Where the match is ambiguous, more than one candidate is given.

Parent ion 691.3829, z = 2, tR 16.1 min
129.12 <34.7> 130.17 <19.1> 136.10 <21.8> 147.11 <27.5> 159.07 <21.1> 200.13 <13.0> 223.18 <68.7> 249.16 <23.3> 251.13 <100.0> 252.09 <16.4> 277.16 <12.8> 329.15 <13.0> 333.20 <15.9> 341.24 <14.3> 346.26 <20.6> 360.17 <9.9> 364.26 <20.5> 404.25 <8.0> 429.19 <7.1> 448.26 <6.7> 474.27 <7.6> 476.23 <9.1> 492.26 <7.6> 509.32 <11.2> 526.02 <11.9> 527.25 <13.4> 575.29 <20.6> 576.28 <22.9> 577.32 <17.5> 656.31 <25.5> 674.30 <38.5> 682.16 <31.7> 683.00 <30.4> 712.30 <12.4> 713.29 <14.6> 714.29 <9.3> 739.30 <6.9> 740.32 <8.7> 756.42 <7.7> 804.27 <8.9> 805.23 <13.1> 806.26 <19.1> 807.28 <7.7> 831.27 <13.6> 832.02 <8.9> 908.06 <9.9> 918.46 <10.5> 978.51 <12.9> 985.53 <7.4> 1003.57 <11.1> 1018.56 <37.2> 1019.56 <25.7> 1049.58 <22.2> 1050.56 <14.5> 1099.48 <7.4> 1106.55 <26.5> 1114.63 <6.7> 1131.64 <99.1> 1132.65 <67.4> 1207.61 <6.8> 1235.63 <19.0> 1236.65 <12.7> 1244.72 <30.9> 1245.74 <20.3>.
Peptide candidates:
1. HLITVREEAWK: confident
Elemental formula: C63H100N18O17
Theoretical neutral mass: 1380.7514 Da
Precursor mass error: -0.1 ppm
Intensity explained: 56%
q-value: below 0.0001
Protein: Supervillin (Svil, Q8K4L3)
Protein positions: 1145-1155
Residues whose order the peaks leave open: T4-E8
Labelled peaks: [(129.12, "y1-18"), (147.11, "y1"), (159.07, "imm W"), (223.18, "a2"), (251.13, "b2"), (333.20, "y2"), (346.26, "b3-18"), (364.26, "b3"), (404.25, "y3"), (448.26, "b4-17"), (682.16, "precursor-18^2+"), (978.51, "b8"), (1018.56, "y8"), (1019.56, "y8 isotope"), (1049.58, "b9"), (1050.56, "b9 isotope"), (1114.63, "y9-17"), (1131.64, "y9"), (1132.65, "y9 isotope"), (1207.61, "a10"), (1235.63, "b10"), (1236.65, "b10 isotope"), (1244.72, "y10"), (1245.74, "y10 isotope")]

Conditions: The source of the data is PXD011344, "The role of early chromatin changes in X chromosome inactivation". The sample material stems from Mus musculus. Recorded for this sample: strain: TX1072 female embryonic stem cell line or derived clone; material: embryonic stem cell nuclear extract; extract: anti-FLAG immunoprecipitation, on-bead digest. Cleaved with trypsin. Fragment spectra were generated by HCD and measured on Orbitrap Fusion. The fragment scans are low resolution (about ±0.5 m/z).